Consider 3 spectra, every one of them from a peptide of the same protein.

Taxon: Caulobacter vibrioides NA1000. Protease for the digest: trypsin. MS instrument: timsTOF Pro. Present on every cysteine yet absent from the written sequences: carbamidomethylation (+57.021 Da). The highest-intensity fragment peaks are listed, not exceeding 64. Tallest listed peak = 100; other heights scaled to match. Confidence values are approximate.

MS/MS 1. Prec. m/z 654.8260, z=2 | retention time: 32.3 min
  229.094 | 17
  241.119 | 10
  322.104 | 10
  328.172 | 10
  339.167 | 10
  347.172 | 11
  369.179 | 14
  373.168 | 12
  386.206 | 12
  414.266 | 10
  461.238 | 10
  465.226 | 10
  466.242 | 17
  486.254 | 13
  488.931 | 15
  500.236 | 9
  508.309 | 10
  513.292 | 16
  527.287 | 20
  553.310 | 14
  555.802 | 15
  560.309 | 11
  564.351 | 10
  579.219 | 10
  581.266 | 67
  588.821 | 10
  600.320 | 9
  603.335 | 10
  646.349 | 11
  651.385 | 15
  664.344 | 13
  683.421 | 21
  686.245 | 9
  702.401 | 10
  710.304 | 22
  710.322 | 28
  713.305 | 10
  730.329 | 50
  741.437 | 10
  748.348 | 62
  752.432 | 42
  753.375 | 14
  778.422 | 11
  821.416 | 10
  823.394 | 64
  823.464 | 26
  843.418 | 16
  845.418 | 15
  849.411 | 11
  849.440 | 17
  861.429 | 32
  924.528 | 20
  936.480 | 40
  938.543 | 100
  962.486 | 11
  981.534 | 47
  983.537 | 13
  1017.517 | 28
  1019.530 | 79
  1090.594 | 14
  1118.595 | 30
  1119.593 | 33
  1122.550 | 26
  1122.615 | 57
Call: SVGELLEN[+0.9840]QYR (confidence 95%)
Interpreted peaks: b4 at 373.168 | y3 at 466.242 | b5 at 486.254 | y4 at 581.266 | y5 at 710.304 | y6 at 823.394 | b8 at 843.418 | y7 at 936.480 | y9 at 1122.550

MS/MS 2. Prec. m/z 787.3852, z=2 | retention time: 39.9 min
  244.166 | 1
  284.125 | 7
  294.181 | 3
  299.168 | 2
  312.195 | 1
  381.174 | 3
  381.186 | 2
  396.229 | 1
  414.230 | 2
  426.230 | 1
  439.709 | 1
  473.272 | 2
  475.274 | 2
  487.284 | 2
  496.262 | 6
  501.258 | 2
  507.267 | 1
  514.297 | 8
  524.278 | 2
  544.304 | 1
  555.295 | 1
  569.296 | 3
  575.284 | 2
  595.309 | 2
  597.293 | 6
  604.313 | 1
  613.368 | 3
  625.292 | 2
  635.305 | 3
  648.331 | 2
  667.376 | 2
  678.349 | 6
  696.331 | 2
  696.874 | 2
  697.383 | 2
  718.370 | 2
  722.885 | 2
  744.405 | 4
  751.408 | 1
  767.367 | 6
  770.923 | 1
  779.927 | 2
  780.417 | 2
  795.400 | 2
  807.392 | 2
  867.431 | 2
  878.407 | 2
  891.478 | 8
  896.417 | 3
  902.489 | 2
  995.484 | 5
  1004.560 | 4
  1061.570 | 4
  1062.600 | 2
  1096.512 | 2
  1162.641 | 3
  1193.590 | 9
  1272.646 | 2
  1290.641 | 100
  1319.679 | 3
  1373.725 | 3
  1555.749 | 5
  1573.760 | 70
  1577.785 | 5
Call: PGEPPTVEAAEAMFK (confidence 99%)
Interpreted peaks: b3 at 284.125 | y2 at 294.181 | b4 at 381.174 | y8-H2O++ at 439.709 | y4 at 496.262 | internal PTVEAA at 569.296 | internal PPTVEA at 595.309 | y11++ at 597.293 | y5 at 625.292 | b7 at 678.349 | y6 at 696.331 | y7 at 767.367 | b8 at 807.392 | y8-H2O at 878.407 | y8 at 896.417 | y9 at 995.484 | y11 at 1193.590 | y12-H2O at 1272.646 | y12 at 1290.641 | parent at 1573.760

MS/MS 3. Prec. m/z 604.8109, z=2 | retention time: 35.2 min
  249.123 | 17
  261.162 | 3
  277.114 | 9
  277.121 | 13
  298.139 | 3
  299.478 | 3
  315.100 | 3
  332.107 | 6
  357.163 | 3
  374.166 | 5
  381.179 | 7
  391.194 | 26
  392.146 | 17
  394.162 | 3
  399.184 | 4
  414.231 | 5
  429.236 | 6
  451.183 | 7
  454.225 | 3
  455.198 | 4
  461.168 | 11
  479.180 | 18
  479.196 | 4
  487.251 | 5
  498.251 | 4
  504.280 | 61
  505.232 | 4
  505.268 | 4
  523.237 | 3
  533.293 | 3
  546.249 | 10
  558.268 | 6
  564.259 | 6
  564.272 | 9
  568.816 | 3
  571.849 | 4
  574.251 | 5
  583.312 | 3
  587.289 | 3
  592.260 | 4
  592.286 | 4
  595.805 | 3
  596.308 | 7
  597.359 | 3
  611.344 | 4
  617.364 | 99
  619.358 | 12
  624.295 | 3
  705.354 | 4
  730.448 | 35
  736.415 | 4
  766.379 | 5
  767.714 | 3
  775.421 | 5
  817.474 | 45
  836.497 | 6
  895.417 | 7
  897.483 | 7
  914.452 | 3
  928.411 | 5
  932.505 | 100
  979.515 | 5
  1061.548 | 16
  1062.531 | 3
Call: FEDSILISER (confidence 99%)
Interpreted peaks: a2 at 249.123 | b2 at 277.121 | y3-NH3 at 374.166 | y3 at 391.194 | b3 at 392.146 | internal DSIL at 429.236 | a4 at 451.183 | b4-H2O at 461.168 | b4 at 479.180 | y4-NH3 at 487.251 | y4 at 504.280 | a5 at 564.272 | b5-H2O at 574.251 | b5 at 592.260 | parent-H2O++ at 595.805 | parent-NH3++ at 596.308 | y5 at 617.364 | b6 at 705.354 | y6 at 730.448 | y7 at 817.474 | y8 at 932.505 | y9 at 1061.548

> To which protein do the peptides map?
DNA-directed RNA polymerase subunit beta (rpoB, B8GZW7).

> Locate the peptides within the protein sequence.
PGEPPTVEAAEAMFK (380-394), SVGELLENQYR (463-473), FEDSILISER (818-827).

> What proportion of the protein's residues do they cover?
Sequence coverage: 36/1356 residues, 3%.